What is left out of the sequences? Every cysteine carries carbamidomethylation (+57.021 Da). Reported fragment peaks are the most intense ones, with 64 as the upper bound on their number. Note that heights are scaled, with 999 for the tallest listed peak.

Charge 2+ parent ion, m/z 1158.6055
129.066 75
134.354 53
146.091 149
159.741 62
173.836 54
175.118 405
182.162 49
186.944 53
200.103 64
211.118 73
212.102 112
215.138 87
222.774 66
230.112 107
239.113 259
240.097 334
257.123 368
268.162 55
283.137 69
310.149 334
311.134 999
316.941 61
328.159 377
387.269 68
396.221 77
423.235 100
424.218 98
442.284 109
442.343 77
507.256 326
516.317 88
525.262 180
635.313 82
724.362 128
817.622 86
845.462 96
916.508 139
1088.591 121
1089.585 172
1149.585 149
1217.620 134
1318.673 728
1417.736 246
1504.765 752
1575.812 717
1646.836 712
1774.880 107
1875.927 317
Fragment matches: 175.118 y1 +R | 387.269 y3 +IV | 516.317 y4 +E | 845.462 y7 +TVE | 916.508 y8 +A | 1088.591 y10 +TA | 1217.620 y11 +E | 1318.673 y12 +T | 1417.736 y13 +V | 1504.765 y14 +S | 1575.812 y15 +A | 1646.836 y16 +A | 1774.880 y17 +Q | 1875.927 y18 +T | 257.123 b2 +QQ | 328.159 b3 +A | 239.113 b2-H2O | 240.097 b2-NH3 | 310.149 b3-H2O | 311.134 b3-NH3 | 423.235 b4-H2O | 424.218 b4-NH3 | 525.262 b5-NH3 | 724.362 b7-NH3 | 1149.585 parent-H2O++ | 200.103 internal-QA | 212.102 internal-TQ-H2O | 215.138 internal-LT | 230.112 internal-TQ
Best match: QQALTQAASVTETAATVEEIVR
Posterior probability: 0.99
Modified residues: none
Elemental formula: C97H166N28O37
Share of listed intensity explained: 83%
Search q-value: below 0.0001
Neutral mass: 2315.196 Da
Order taken from the database: T13-A14, T16-E18, I20-V21

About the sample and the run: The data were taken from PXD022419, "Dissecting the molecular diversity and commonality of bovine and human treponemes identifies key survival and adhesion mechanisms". Comparative genomics of bovine digital dermatitis treponemes, human treponemes and a bovine gastrointestinal treponeme, supported by shotgun proteomics of the sequenced strains grown in routine culture. Proteomes were used to confirm expression of genes unique to bovine strains, such as the phosphate utilisation cluster and the mannuronic acid sugar pathway. Sample details: material: cell pellet. The protease used was trypsin. The experiment used Q Exactive as its mass spectrometer.